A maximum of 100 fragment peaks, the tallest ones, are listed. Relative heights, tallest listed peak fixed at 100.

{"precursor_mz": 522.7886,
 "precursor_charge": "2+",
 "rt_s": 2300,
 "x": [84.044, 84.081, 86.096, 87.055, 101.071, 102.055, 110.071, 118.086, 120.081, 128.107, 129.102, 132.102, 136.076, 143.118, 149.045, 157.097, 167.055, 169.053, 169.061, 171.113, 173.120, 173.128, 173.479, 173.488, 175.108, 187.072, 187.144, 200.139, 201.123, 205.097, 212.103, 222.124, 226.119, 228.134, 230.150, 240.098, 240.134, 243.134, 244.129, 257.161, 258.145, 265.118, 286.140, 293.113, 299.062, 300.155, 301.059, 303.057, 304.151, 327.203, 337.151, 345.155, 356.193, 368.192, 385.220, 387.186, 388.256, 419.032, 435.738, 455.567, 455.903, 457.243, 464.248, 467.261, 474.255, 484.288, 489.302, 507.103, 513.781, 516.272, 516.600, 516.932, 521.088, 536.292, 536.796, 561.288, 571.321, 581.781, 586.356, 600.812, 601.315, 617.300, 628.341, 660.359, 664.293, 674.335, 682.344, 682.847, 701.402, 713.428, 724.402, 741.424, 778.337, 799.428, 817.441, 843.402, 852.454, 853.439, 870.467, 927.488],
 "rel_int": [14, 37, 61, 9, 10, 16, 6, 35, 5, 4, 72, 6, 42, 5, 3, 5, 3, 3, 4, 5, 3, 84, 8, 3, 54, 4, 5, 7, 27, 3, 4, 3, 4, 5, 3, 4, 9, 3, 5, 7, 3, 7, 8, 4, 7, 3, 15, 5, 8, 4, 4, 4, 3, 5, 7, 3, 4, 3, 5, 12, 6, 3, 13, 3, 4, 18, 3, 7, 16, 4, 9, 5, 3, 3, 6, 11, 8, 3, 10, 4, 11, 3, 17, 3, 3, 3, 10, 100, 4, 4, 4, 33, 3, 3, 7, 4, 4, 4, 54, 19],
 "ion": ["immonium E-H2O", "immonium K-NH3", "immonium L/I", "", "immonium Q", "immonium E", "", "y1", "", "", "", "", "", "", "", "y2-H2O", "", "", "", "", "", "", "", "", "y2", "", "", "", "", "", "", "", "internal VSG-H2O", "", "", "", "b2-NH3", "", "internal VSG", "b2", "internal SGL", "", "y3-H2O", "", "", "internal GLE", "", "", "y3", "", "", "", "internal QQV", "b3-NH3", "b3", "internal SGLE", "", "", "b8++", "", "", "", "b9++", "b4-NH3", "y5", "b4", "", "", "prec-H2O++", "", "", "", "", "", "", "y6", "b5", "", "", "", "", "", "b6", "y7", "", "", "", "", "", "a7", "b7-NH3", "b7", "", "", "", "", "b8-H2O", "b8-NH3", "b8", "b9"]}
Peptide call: KQQVSGLEGV
Probability: 99%
Chemical formula: C44H77N13O16
Explained intensity: 45%
Cleavages seen: 8 of 9
Organism: Homo sapiens

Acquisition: The sample was prepared from Homo sapiens. Sample details: run type: fraction series; strain: SK-N-MC expressing HLA-A*02:01; material: cells; health: Ewing sarcoma; treatment: interferon gamma; dose: 100 IU/mL; time: 24 h; extract: HLA class I peptides (bb7.2 immunoprecipitation); fraction: 4. Proteolytic digestion was not part of the sample preparation. Acquisition: HCD on Orbitrap Fusion.